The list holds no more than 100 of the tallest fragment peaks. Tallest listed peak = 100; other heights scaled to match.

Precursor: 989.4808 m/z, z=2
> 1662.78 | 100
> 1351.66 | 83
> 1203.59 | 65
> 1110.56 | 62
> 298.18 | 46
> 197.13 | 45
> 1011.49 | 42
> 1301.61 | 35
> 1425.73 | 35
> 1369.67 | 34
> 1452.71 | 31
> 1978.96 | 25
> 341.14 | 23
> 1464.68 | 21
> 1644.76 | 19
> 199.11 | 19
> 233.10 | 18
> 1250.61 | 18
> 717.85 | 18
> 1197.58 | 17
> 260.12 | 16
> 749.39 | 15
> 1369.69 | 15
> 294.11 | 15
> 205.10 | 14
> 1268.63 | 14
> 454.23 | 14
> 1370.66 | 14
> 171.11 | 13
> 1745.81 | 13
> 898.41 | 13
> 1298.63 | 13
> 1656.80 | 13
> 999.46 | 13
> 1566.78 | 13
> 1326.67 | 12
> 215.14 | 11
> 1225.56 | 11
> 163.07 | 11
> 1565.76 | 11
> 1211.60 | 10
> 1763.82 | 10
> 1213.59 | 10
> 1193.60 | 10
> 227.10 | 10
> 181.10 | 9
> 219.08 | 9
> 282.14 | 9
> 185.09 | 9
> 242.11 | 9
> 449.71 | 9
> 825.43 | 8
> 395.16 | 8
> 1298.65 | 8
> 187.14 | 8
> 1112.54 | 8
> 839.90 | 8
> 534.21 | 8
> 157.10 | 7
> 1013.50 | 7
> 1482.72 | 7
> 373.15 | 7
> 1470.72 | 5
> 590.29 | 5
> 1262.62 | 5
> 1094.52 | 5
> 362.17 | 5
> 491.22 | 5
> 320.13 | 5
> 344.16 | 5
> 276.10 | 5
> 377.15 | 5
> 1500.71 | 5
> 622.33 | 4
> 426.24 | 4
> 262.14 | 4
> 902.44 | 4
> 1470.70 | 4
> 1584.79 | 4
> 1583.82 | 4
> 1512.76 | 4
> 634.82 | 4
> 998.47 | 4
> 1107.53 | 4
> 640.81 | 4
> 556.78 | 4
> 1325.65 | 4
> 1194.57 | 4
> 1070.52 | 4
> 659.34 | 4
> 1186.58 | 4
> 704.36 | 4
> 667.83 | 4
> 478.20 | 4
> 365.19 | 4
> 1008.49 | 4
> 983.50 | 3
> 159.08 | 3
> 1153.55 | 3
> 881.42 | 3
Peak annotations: 163.07 is y2+ +SG | 294.11 is y3+ +M | 395.16 is y4+ +T | 902.44 is y9+ | 1301.61 is y13+ | 1464.68 is y14+ +Y | 1662.78 is y16+ +PT | 1763.82 is y17+ +T | 215.14 is b2+ +LT | 1213.59 is b11+ | 1326.67 is b12+ +L | 1425.73 is b13+ +V | 1512.76 is b14+ +S | 1583.82 is b15+ +A | 276.10 is y3-H2O+ | 377.15 is y4-H2O+ | 998.47 is y10-H2O+ | 999.46 is y10-NH3+ | 1112.54 is y11-NH3+ | 556.78 is y11-NH3++ | 1644.76 is y16-H2O+ | 1745.81 is y17-H2O+ | 197.13 is b2-H2O+ | 298.18 is b3-H2O+ | 659.34 is b6-H2O+ | 704.36 is b13-H2O++ | 1566.78 is b15-NH3+ | 187.14 is a2+ | 242.11 is int. SAT-H2O | 260.12 is int. SAT | 320.13 is int. TMS | 344.16 is int. PTY-H2O | 362.17 is int. PTY
Peptide matches:
  LTTPTYGDLNHLVSATMSG, 0.99
Modifications: none; Monoisotopic mass: 1976.9513 Da; Error: -2.2 ppm; Intensity explained: 37%; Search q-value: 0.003

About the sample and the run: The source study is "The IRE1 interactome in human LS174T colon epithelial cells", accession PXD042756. The sample was taken from Homo sapiens. Sample details: strain: LS174T; material: colon epithelial cell line. For digestion, trypsin was used. Instrument for these spectra: Q Exactive. Where isotope peaks gave a fragment's charge, it was converted to its singly charged m/z.